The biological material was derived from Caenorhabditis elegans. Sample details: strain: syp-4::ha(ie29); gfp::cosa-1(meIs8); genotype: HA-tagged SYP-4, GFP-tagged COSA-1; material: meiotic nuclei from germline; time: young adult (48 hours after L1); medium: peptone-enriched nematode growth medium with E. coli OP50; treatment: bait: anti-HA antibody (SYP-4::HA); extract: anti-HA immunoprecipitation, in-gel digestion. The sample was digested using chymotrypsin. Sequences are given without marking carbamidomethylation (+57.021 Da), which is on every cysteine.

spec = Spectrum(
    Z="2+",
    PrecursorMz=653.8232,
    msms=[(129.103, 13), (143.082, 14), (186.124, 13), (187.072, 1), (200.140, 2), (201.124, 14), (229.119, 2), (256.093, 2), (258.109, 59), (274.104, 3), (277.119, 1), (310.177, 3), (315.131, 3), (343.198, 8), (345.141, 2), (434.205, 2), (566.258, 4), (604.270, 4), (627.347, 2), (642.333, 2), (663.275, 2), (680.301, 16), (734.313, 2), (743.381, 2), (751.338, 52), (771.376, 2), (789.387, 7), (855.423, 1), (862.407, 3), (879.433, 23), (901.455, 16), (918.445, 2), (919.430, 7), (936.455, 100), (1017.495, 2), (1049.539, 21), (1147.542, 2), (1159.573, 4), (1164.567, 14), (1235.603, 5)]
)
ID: AADIGKANDREF (0.99)
Calculated monoisotopic mass: 1305.6313 Da
Mass error: +0.4 ppm
Intensity explained: 83%
Bonds covered: 8 of 11
Precursor neutral mass: 1305.632 Da
Order not shown by the fragments: D9-F12
Peaks accounted for:
b2: 143.082
int(GK): 186.124
int(AD): 187.072
int(KA): 200.140
int(DI-CO): 201.124
int(DI): 229.119
b3: 258.109
y2-H2O: 277.119
y3-NH3: 434.205
y4: 566.258
b7: 627.347
y5-NH3: 663.275
y5: 680.301
y6-NH3: 734.313
y6: 751.338
y7-NH3: 862.407
y7: 879.433
y8-H2O: 918.445
y8-NH3: 919.430
y8: 936.455
y9: 1049.539
y10-NH3: 1147.542
y10: 1164.567
y11: 1235.603